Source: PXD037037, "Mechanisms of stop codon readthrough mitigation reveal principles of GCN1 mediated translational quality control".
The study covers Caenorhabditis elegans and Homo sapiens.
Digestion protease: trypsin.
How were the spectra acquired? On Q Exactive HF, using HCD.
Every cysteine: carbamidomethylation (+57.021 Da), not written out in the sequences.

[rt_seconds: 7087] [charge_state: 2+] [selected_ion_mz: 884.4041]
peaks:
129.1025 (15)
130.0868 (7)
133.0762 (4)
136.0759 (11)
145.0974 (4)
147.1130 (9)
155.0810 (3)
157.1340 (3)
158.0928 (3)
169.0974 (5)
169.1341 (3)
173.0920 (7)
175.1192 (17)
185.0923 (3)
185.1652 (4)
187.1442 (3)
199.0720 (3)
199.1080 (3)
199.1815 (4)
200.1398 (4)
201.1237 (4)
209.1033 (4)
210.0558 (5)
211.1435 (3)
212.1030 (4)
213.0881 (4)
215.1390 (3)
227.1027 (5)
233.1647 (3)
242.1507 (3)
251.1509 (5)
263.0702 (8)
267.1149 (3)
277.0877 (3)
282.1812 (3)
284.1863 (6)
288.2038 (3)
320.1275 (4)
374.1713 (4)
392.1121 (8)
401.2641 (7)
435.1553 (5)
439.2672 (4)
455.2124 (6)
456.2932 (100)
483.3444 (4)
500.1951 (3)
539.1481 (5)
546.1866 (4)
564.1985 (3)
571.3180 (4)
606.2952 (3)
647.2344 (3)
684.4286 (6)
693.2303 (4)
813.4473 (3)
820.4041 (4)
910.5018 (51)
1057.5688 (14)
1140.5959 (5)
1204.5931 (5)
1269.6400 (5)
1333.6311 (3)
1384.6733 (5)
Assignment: TAM[Oxidation]DEM[Oxidation]FPELDPAIR (confidence 0.99)
Mods: oxidation on M3 and oxidation on M6; Calculated monoisotopic mass: 1766.7855 Da; Bond coverage: 11 of 14; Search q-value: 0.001; Taxon: Caenorhabditis elegans; Neutral mass: 1766.794 Da
Explained peaks: 145.10 (a_2); 155.08 (b_2-H2O); 158.09 (y_1-NH3); 169.10 (int PA); 173.09 (b_2); 175.12 (y_1); 185.09 (int DP-CO); 199.11 (int PE-CO); 213.09 (int DP); 227.10 (int PE); 263.07 (int M[Oxidation]D); 277.09 (int EM[Oxidation]); 282.18 (int PAI); 288.20 (y_2); 320.13 (b_3); 374.17 (int FPE); 392.11 (int M[Oxidation]DE); 435.16 (b_4); 439.27 (y_4-NH3); 455.21 (int PELD); 456.29 (y_4); 539.15 (int M[Oxidation]DEM[Oxidation]); 546.19 (b_5-H2O); 564.20 (b_5); 571.32 (y_5); 647.23 (b_6-CH4SO); 813.45 (y_7); 910.50 (y_8); 1057.57 (y_9); 1204.59 (y_10); 1384.67 (y_12-CH4SO)